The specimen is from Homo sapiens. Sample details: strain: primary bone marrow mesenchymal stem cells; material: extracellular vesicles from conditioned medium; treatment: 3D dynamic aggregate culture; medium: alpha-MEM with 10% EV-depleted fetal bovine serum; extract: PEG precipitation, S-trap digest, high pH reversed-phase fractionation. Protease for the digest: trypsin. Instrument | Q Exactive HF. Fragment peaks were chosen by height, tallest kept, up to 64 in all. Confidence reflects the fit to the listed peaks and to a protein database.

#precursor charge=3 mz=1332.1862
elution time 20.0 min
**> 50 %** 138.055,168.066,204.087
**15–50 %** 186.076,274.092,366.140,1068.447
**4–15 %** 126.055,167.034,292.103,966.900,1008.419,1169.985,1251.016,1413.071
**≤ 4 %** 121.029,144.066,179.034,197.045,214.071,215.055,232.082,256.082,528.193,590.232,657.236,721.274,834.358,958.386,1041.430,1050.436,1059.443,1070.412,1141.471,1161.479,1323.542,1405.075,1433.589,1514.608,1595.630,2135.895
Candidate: HEEGHMLN(+2059.73)C(+57.02)TC(+57.02)FGQGR with an M+2 precursor, high, 90%
PTMs: an N-glycan of composition HexNAc4Hex5Fuc1NeuAc1 on N8, carbamidomethylation on C9 and carbamidomethylation on C11 | Monoisotopic mass: 3991.5175 Da | Cleavages seen: 3 of 15 | Protein: Fibronectin (FN1, P02751) | Residues: 535-550
Explained peaks:
138.055: ox HexNAc fragment
144.066: ox HexNAc fragment
168.066: ox HexNAc-2H2O
186.076: ox HexNAc-H2O
204.087: ox HexNAc
274.092: ox NeuAc-H2O
292.103: ox NeuAc
366.140: ox HexHexNAc
528.193: ox Hex2HexNAc
590.232: b5
657.236: ox HexHexNAcNeuAc
721.274: b6
834.358: b7
966.900: Y0^2
1068.447: Y1^2
1141.471: Y1+Fuc^2
1169.985: Y2^2
1251.016: Y3^2
1413.071: Y5^2
2135.895: Y1